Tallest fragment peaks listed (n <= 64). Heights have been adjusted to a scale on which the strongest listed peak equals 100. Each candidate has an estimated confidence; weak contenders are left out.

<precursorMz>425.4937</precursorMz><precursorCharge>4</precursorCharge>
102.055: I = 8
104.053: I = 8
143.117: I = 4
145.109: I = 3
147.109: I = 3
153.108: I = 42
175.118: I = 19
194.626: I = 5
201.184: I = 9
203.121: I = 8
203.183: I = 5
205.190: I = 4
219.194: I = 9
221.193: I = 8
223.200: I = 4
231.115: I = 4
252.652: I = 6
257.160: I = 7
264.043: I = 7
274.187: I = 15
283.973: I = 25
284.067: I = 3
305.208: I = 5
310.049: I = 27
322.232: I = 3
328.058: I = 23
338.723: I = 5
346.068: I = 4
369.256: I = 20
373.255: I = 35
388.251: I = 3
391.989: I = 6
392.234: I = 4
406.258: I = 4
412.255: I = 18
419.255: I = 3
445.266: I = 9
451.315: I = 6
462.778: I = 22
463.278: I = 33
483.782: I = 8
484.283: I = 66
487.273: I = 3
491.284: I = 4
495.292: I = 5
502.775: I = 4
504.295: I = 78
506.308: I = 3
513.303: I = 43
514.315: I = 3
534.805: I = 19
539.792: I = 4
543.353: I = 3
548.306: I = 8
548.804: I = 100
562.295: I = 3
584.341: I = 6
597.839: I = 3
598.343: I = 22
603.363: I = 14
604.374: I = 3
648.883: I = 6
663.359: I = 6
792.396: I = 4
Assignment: [iTRAQ8plex]-K[iTRAQ8plex]DDEVMVVR [99%]
Mass error: -8.1 ppm
From protein: KOW domain-containing protein (PTTT1_LOCUS48903, A0A8J9TMB3)
Position in protein: 51-59
Protein's organism: Phaeodactylum tricornutum
Neutral mass: 1697.946 Da
Order taken from the database: none
Identified fragments: 548.804 [b4^2], 504.295 [y4], 484.283 [b3^2], 373.255 [y3], 598.343 [b5^2], 369.256 [b1^2], 175.118 [y1], 274.187 [y2], 603.363 [y5], 104.053 [immonium M], 102.055 [immonium E], 203.121 [internal VM-CO], 257.160 [y2-NH3], 252.652 [y4^2], 231.115 [internal VM], 487.273 [y4-NH3]

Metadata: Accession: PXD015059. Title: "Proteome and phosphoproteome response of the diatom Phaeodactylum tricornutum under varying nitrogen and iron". The specimen is from Phaeodactylum tricornutum. For digestion, trypsin was used. Which instrument? LTQ Orbitrap Velos.